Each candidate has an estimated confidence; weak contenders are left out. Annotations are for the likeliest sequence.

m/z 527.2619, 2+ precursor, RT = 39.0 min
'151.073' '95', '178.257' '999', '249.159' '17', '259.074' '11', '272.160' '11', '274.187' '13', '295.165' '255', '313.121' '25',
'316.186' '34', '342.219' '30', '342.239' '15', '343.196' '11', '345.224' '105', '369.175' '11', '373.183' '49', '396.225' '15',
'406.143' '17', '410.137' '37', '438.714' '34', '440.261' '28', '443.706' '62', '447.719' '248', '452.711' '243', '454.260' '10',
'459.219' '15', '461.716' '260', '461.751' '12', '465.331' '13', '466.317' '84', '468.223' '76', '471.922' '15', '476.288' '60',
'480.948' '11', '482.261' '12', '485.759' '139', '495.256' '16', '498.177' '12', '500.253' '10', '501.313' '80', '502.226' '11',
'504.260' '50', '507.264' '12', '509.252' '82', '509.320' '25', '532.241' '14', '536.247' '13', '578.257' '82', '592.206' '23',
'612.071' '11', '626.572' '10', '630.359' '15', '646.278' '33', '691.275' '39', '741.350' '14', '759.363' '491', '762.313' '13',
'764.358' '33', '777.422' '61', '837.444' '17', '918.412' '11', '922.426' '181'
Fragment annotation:
295.17: y2 +YL
837.44: y7
373.18: b3 +SER
502.23: b4 +E
646.28: b6 +GS
759.36: b7 +I
922.43: b8 +Y
461.72: b8++
741.35: b7-H2O
452.71: b8-H2O++
Putative IDs:
1. SEREGSIYL | 0.98
Mods: none
Formula: C45H72N12O17
Theoretical neutral mass: 1052.5138 Da
Precursor mass error: -4.4 ppm
Backbone bonds with an ion: 6 of 8
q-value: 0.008
Source protein: Stabilin-1 (STAB1, Q9NY15)
Location: 1675-1683
Measured neutral mass: 1052.509 Da
Order not shown by the fragments: S1-E2, G5-S6

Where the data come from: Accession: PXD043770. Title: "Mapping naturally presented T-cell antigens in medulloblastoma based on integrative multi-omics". Organism of origin: Homo sapiens. The sample: material: brain tumor tissue; clinical group: medulloblastoma; extract: HLA class I immunoprecipitation (W6/32). Enzyme field: none; sample not digested. For these measurements the instrument was Orbitrap Fusion Lumos and fragmentation was done by CID.